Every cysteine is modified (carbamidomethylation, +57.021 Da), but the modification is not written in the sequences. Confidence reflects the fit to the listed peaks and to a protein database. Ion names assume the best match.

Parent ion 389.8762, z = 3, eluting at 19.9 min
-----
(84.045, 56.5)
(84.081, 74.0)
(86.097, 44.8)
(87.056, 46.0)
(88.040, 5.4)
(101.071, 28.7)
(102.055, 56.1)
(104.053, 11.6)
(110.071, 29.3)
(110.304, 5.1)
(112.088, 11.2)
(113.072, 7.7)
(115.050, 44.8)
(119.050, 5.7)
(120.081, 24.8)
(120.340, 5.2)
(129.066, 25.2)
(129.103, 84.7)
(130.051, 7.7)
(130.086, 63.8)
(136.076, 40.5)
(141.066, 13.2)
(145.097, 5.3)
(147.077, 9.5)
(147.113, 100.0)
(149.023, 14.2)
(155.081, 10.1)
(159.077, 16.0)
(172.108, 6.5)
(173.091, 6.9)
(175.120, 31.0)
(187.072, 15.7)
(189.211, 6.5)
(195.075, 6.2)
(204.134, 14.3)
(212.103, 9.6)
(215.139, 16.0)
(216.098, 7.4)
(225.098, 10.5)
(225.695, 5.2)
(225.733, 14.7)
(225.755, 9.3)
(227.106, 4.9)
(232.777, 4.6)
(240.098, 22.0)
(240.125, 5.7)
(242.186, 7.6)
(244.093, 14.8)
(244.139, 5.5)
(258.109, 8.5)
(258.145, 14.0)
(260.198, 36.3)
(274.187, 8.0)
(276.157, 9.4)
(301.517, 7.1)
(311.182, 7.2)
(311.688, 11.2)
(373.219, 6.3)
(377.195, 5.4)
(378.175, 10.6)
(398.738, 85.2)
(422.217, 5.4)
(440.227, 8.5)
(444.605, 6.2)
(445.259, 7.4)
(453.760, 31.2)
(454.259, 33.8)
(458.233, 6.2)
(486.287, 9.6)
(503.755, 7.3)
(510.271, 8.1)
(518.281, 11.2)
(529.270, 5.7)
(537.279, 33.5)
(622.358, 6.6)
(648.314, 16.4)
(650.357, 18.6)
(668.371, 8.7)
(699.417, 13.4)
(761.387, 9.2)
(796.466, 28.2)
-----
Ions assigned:
147.113 → y1
260.198 → y2
699.417 → y6
796.466 → y7
398.738 → y7(2+)
115.050 → b2
244.093 → b3
129.103 → y1-18
130.086 → y1-17
242.186 → y2-18
453.760 → y8-18(2+)
454.259 → y8-17(2+)
518.281 → y9-18(2+)
87.056 → a2
216.098 → a3
311.182 → int PGR
440.227 → int GRPE
537.279 → int PGRPE
84.045 → immonium E-18
84.081 → immonium K-17
86.097 → immonium L/I
101.071 → immonium Q
102.055 → immonium E
112.088 → immonium R-17
Leading candidate: GGEQPGRPELK (very strong)
Error: +2.0 ppm
Explained intensity: 60%
Backbone bonds with an ion: 6 of 10
Organism: Streptomyces peucetius

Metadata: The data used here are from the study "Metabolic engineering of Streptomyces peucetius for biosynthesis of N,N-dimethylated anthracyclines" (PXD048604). The sample was prepared from Streptomyces peucetius subsp. caesius. Proteolytic enzyme: trypsin. Instrument: Q Exactive HF, HCD.